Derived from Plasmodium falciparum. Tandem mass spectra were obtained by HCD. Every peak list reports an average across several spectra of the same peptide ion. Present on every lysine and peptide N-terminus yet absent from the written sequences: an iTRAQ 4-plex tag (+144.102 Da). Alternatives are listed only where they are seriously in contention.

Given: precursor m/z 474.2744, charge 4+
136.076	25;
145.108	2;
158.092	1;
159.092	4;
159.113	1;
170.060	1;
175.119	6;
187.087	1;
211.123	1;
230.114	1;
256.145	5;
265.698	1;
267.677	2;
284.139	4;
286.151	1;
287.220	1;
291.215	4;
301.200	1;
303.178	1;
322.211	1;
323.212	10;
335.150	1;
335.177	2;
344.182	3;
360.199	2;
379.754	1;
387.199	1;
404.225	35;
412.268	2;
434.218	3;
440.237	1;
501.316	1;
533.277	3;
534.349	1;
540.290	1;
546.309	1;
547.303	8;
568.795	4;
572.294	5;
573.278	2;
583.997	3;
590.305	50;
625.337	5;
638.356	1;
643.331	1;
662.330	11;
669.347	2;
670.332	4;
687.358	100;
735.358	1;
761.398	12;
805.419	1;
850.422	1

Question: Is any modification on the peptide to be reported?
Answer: Modifications to report: none.

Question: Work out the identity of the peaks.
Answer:
761.398 y5-NH3
323.212 b3 2+
175.119 y1
625.337 y9 2+
568.795 y8 2+
159.092 imm. W
533.277 y7 2+
267.677 y3 2+
145.108 whole tag
440.237 y6 2+
158.092 y1-NH3
265.698 b2 2+
379.754 b4 2+
534.349 y3

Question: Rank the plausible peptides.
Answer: IKDIAWTEDSKR
Match probability: 99%
Also possible: nothing close

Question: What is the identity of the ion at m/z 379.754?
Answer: The identity of the m/z 379.754 peak is b4 2+: the first 4 residues (IKDI), charge 2+.

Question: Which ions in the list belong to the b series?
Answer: b2, b3 and b4.